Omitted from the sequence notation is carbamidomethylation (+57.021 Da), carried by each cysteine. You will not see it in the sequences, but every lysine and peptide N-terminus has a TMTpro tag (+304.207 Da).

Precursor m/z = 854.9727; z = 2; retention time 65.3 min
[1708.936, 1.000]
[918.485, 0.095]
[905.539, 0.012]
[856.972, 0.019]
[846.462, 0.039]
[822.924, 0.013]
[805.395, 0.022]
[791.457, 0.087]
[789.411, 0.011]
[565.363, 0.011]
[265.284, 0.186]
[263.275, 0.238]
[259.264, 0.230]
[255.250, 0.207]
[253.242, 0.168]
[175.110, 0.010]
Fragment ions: {"y2": 565.363, "y4": 791.457, "b4": 805.395, "b5": 918.485, "parent-NH3²⁺": 846.462, "parent": 1708.936}
Candidate peptides:
1. ENQEIPENK [0.90]
Modifications: only the fixed ones; Molecular formula: C61[13C]14H123N15[15N]4O25; Intensity explained: 53%; Bonds covered: 3 of 8; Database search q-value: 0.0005; Precursor neutral mass: 1707.931 Da

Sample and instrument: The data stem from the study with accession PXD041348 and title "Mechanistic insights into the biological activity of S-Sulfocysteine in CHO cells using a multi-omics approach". Sample: Cricetulus griseus. Conditions of this sample: run type: fraction series; strain: CHO-K1 GS; material: cells; extract: tryptic peptides, high pH reversed-phase fraction; fraction: fraction 1. Digestion was done with trypsin. The experiment used timsTOF Pro as its mass spectrometer.